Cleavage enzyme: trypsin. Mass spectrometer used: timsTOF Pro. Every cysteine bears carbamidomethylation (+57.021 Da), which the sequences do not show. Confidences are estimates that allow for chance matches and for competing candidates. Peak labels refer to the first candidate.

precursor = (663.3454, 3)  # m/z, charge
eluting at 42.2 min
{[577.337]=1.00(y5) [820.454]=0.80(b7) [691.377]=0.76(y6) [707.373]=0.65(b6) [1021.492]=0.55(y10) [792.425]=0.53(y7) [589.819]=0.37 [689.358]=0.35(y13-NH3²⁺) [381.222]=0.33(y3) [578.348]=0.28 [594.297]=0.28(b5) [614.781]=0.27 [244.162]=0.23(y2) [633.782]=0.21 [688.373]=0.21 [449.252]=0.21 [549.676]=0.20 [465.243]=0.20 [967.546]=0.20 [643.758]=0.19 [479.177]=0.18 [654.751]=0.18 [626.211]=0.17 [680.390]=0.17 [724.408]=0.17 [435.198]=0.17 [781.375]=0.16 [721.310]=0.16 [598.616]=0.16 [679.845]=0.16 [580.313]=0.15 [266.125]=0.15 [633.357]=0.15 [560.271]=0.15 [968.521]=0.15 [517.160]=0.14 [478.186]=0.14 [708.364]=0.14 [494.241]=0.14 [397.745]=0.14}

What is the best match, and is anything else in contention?
INQHTLLFGGDTNPVHPK - confident

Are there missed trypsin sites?
Missed cleavages: none.